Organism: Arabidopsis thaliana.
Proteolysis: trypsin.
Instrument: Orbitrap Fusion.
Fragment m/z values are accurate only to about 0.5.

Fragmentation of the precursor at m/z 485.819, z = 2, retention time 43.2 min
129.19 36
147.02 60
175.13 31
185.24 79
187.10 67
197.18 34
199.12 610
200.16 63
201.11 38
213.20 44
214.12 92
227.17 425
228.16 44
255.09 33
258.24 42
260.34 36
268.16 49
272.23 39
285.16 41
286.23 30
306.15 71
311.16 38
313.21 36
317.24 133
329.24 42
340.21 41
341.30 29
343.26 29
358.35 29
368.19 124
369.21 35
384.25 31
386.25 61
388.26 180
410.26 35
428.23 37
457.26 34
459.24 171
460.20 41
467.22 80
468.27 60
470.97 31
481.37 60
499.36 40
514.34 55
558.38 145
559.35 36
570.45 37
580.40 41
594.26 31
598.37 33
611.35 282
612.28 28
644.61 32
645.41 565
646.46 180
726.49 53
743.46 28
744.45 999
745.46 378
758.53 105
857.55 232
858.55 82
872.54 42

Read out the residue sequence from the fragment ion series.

Precursor m/z 485.819 at 2+ works out to 969.623 Da neutral mass.

In the y series, reading runs from the C-terminus and begins at water plus a proton (19.018):
y1 147.02: +128.00 = K/Q
y2 260.34: +113.32 = L/I
y3 317.24: +56.90 = G
y4 388.26: +71.02 = A
y5 459.24: +70.98 = A
y6 558.38: +99.14 = V
y7 645.41: +87.03 = S
y8 744.45: +99.04 = V
y9 857.55: +113.10 = L/I
End of the y ladder to MH+: 113.08 = L/I

Match: ILVSVAAGIK, calculated mass 969.622 Da. Telling L from I or K from Q takes more than these masses.

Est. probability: 99%
Fragment annotation: 129.19 y1-18, 147.02 y1, 199.12 a2, 227.17 b2, 260.34 y2, 317.24 y3, 388.26 y4, 459.24 y5, 460.20 y5+i, 558.38 y6, 559.35 y6+i, 645.41 y7, 646.46 y7+i, 726.49 y8-18, 744.45 y8, 745.46 y8+i, 857.55 y9, 858.55 y9+i